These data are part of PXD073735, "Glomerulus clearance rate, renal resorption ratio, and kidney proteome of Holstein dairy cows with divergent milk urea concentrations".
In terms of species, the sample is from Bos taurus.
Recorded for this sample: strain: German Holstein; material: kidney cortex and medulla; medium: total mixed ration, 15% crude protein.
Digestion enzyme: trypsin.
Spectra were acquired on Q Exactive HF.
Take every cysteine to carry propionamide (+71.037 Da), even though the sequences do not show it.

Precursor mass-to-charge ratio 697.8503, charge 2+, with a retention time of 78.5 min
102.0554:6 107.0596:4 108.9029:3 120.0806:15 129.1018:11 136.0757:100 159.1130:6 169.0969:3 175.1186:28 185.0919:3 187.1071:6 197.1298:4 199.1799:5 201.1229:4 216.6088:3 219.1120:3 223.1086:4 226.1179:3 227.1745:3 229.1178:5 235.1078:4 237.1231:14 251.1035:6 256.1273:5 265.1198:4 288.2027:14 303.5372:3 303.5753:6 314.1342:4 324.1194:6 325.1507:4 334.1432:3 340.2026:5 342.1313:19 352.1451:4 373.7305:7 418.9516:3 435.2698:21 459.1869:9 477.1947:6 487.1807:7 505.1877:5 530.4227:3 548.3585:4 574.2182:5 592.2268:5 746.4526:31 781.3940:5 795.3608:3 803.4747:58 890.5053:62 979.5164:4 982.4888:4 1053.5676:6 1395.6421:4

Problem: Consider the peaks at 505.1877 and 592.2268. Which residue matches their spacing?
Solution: The observed gap, 87.0391, agrees with the residue mass of serine (S), 87.0320.

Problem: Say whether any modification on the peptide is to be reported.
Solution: Yes, list cyclisation to pyroglutamate on the N-terminus.

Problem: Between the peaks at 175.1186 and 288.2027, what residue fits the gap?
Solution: The match is leucine or isoleucine (L/I): gap 113.0841, residue mass 113.0841.

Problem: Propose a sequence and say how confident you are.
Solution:
  [Gln->pyro-Glu]-QETYSGPTLFLR [very strong, 99%]

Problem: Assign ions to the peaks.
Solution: 102.0554 is imm E, 120.0806 is imm F, 136.0757 is imm Y, 175.1186 is y1, 223.1086 is YS-CO internal, 237.1231 is TY-CO internal, 251.1035 is YS internal, 256.1273 is GPT internal, 265.1198 is TY internal, 288.2027 is y2, 314.1342 is a3, 324.1194 is b3-H2O, 342.1313 is b3, 373.7305 is y6^2, 435.2698 is y3, 477.1947 is a4, 487.1807 is b4-H2O, 505.1877 is b4, 548.3585 is y4, 574.2182 is b5-H2O, 592.2268 is b5, 746.4526 is y6, 803.4747 is y7, 890.5053 is y8, 1053.5676 is y9

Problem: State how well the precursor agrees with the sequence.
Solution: Taking 697.8512 as the calculated m/z, the error equals -1.2 ppm.

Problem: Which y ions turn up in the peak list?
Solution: y1, y2, y3, y4, y6, y7, y8 and y9.

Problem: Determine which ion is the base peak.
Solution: The peak at m/z 136.0757 is imm Y: the immonium ion of tyrosine.

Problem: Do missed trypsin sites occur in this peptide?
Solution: No, none.